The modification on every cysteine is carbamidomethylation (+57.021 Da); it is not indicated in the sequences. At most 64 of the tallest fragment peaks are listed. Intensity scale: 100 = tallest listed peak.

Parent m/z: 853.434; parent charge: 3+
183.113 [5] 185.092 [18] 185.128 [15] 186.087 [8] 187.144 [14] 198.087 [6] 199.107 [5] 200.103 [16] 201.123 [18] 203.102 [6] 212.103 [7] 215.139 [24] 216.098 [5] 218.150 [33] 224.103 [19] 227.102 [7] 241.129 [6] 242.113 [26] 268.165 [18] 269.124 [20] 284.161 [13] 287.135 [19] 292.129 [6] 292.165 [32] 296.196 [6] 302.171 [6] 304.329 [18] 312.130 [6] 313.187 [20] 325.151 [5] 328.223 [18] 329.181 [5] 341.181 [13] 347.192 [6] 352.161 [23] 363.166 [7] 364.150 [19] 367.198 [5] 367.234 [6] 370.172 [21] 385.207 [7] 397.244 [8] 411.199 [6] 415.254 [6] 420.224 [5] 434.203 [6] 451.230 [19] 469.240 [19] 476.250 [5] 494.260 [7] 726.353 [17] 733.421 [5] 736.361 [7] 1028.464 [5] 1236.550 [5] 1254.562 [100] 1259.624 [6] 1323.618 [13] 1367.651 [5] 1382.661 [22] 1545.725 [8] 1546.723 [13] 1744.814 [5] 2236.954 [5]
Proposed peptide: GAGTTVTIIAQYKPEEYNQFEAK
Conf.: confident
Elemental formula: C115H176N28O38
Matched intensity: 48%
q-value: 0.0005
Order not fixed by the main ion series: G1-G3, T5-I9, A10-Q11, P14-E15, E16-Y17, N18-Q19, A22-K23
Fragment assignments: 186.09 [b3], 201.12 [y2-NH3], 218.15 [y2], 269.12 [b4-H2O], 284.16 [internal-TTV-H2O], 287.14 [b4], 302.17 [internal-TTV], 313.19 [internal-IAQ], 328.22 [internal-TII], 329.18 [y3-H2O], 347.19 [y3], 363.17 [internal-AQY], 370.17 [b5-H2O], 415.25 [internal-TVTI], 420.22 [internal-QYK], 469.24 [b6-H2O], 476.25 [y4-H2O], 494.26 [y4], 736.36 [y6], 1028.46 [y8], 1236.55 [y10-H2O], 1254.56 [y10], 1382.66 [y11], 1545.73 [y12], 1546.72 [y12 M+1], 1744.81 [y14]

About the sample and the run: The sample was digested using trypsin. These spectra were measured on Q Exactive.